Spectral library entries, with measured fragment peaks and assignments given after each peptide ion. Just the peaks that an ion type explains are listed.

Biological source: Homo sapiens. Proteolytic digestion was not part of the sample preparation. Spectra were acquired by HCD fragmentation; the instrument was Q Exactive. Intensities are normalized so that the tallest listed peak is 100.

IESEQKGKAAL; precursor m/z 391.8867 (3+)
1. 84.0450|9 = imm(E-H2O)
2. 84.0814|21 = imm(K-NH3)
3. 86.0970|100 = imm(L/I)
4. 101.0713|4 = imm(Q)
5. 102.0554|9 = imm(E)
6. 115.0869|2 = AA-CO internal
7. 132.1021|14 = y1
8. 143.0818|2 = AA internal
9. 189.0870|4 = ES-CO internal
10. 199.0718|3 = ES-H2O internal
11. 203.1388|5 = y2
12. 215.1391|14 = a2
13. 217.0824|4 = ES internal
14. 243.1338|7 = b2
15. 349.7156|3 = y7-NH3 2+
16. 385.8814|3 = precursor-H2O 3+
17. 413.7446|3 = y8-H2O 2+
18. 459.2936|7 = y5
19. 466.2647|20 = y9 2+
20. 477.2590|5 = b9-H2O 2+
21. 512.7757|2 = b10-H2O 2+
22. 513.2709|3 = b10-NH3 2+
23. 521.7811|18 = b10 2+
24. 530.7864|22 = y10 2+
25. 587.3880|6 = y6
26. 698.4167|2 = y7-NH3
Reliability: almost certain, 99%